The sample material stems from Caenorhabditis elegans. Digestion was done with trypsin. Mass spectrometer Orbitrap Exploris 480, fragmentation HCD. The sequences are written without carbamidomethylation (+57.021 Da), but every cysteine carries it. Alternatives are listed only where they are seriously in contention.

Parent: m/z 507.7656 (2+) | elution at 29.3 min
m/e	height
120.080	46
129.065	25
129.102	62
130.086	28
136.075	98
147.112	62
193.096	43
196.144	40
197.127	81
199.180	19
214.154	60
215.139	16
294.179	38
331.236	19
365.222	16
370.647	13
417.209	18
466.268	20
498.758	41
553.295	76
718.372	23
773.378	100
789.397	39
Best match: QIGYSTAFK (0.99)
Formula: C47H71N11O14
Theoretical neutral mass: 1013.5182 Da
Precursor mass error: -1.5 ppm
Matched intensity: 66%
Backbone bonds with an ion: 6 of 8
From protein: N-acetyltransferase 9-like protein (Y67D2.5, Q9BKR0)
Protein's organism: Caenorhabditis elegans
Observed mass: 1013.517 Da
What each peak is: imm. F 120.080, y1-H2O 129.102, y1-NH3 130.086, imm. Y 136.075, y1 147.112, a2 214.154, y2 294.179, y3 365.222, y4 466.268, prec-H2O++ 498.758, y5 553.295, y7 773.378